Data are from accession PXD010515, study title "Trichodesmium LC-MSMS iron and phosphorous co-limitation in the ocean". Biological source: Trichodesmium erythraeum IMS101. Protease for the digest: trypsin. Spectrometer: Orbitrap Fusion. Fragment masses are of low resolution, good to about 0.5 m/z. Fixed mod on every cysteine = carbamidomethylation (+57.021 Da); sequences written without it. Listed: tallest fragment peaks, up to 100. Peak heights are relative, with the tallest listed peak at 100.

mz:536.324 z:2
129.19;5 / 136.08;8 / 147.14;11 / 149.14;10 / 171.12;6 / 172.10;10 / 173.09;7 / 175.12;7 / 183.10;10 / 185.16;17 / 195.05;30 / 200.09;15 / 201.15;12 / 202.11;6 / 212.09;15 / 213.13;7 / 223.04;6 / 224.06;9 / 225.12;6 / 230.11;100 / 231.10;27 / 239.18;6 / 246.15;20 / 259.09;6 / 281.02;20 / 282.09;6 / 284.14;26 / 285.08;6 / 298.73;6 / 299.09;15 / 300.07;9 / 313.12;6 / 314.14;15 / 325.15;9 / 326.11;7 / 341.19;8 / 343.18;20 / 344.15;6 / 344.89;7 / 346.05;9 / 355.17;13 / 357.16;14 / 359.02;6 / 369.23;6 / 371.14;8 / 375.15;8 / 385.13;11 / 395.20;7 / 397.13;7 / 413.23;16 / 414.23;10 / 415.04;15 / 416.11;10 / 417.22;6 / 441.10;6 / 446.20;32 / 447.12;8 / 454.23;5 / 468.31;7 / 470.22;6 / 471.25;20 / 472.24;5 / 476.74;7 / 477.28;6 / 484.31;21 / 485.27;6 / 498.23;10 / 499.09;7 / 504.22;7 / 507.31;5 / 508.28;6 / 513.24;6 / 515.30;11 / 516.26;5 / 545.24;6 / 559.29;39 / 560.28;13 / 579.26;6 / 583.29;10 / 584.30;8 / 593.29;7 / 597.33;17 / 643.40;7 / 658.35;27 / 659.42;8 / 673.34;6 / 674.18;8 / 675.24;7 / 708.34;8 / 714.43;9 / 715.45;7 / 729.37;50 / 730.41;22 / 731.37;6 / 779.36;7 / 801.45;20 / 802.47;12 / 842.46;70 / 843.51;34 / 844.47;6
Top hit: TQLAVIAEVK (prob. 0.99)
PTMs: none
Elemental formula: C48H86N12O15
Calculated mass: 1070.6336 Da
Intensity explained: 41%
Cleavages seen: 8 of 9
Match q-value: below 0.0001
Protein: Indole-3-glycerol phosphate synthase (trpC, Q10ZM7)
Residues: 77-86
Precursor neutral mass: 1070.633 Da
Residues whose order the peaks leave open: T1-Q2
Assigned peaks: b2 (230.11), y8 (842.46), y7 (729.37), y5 (559.29), y8 iso1 (843.51), y4 (446.20), y6 (658.35), y7 iso1 (730.41), y2 (246.15), b3 (343.18), b2-18 (212.09), y3-18 (357.16), y5 iso1 (560.28), y1 (147.14), b4 (414.23), b3-18 (325.15), y3 (375.15), y4 iso1 (447.12), y6 iso1 (659.42), b4-17 (397.13), b5 (513.24)